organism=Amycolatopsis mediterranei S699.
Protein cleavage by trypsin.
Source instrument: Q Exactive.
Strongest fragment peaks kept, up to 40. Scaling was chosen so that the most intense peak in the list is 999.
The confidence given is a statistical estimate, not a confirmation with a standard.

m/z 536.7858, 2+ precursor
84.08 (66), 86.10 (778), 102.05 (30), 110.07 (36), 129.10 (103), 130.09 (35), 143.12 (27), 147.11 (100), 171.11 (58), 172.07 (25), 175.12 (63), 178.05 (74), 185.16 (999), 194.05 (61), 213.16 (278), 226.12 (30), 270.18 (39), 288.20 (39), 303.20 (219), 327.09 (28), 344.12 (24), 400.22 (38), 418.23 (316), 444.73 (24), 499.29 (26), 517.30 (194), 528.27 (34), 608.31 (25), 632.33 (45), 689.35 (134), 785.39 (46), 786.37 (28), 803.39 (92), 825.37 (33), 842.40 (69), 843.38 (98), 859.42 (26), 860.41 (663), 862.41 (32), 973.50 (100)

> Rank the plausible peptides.
VLGNGDVN(deam)GVK
ID confidence: very high

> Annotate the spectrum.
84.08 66 imm(K-17)
86.10 778 imm(L/I)
102.05 30 unknown
110.07 36 unknown
129.10 103 y1-18
130.09 35 y1-17
143.12 27 int. LG-28
147.11 100 y1
171.11 58 int. LG
172.07 25 int. GN
175.12 63 unknown
178.05 74 unknown
185.16 999 a2
194.05 61 unknown
213.16 278 b2
226.12 30 unknown
270.18 39 b3
288.20 39 unknown
303.20 219 y3
327.09 28 unknown
344.12 24 int. GNGD
400.22 38 y4-18
418.23 316 y4
444.73 24 unknown
499.29 26 unknown
517.30 194 y5
528.27 34 p-17^2
608.31 25 unknown
632.33 45 y6
689.35 134 y7
785.39 46 y8-18
786.37 28 y8-17
803.39 92 y8
825.37 33 unknown
842.40 69 y9-18
843.38 98 y9-17
859.42 26 unknown
860.41 663 y9
862.41 32 unknown
973.50 100 y10

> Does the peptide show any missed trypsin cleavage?
Missed cleavages: none.

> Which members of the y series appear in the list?
y1, y3, y4, y5, y6, y7, y8, y9 and y10.

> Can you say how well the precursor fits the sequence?
A theoretical m/z of 536.7853 puts the error at +0.9 ppm.